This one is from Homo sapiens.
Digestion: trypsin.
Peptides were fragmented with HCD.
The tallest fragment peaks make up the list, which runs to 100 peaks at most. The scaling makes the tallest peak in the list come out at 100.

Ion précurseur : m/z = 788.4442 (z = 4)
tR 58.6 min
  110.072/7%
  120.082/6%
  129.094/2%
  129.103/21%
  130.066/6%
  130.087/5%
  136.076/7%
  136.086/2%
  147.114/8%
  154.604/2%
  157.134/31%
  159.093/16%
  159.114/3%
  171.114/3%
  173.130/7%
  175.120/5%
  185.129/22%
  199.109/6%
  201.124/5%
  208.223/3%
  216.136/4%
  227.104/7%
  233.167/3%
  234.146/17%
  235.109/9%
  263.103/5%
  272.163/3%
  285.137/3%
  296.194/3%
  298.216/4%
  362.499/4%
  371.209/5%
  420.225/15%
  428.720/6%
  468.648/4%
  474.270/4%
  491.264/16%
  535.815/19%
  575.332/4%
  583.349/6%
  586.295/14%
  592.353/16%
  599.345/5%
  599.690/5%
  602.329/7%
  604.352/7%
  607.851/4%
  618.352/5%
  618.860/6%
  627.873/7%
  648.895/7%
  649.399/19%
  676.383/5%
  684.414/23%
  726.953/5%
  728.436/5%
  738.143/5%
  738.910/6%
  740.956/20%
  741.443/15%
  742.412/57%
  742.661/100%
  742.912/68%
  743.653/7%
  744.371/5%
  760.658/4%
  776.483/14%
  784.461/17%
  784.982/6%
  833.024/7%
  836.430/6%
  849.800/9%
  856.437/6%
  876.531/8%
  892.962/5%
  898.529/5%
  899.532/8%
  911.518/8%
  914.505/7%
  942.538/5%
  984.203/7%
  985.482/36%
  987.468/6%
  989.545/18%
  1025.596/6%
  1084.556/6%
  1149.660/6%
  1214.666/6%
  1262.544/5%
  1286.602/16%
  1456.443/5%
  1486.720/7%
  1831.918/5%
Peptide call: LAPEFAKRNVKLIALSIDSVEDHLAWSK
Estimated probability: 0.99
PTMs: none; Share of listed intensity explained: 63%; Protein: Peroxiredoxin-6 (PRDX6, P30041); Residues: 57-84; Taxon: Homo sapiens
Annotation: Imm-H 110.072, Imm-F 120.082, y1-H2O 129.103, y1-NH3 130.087, y1 147.114, a2 157.134, Imm-W 159.093, b2 185.129, y2-H2O 216.136, y2 234.146, ALS internal 272.163, LIA internal 298.216, y6²⁺ 371.209, y3 420.225, y7²⁺ 428.720, y4 491.264, y10²⁺ 586.295, y5 604.352, b11-H2O²⁺ 618.860, b11²⁺ 627.873, b12²⁺ 684.414, b13²⁺ 740.956, y26⁴⁺ 742.412, y26⁴⁺ 13C 742.661, y26⁴⁺ 13C2 742.912, b14²⁺ 776.483, b15²⁺ 833.024, b23³⁺ 849.800, y7 856.437, b16²⁺ 876.531, y8 985.482, y26³⁺ 989.545, b19-NH3²⁺ 1025.596, y9 1084.556, y11 1286.602, y13 1486.720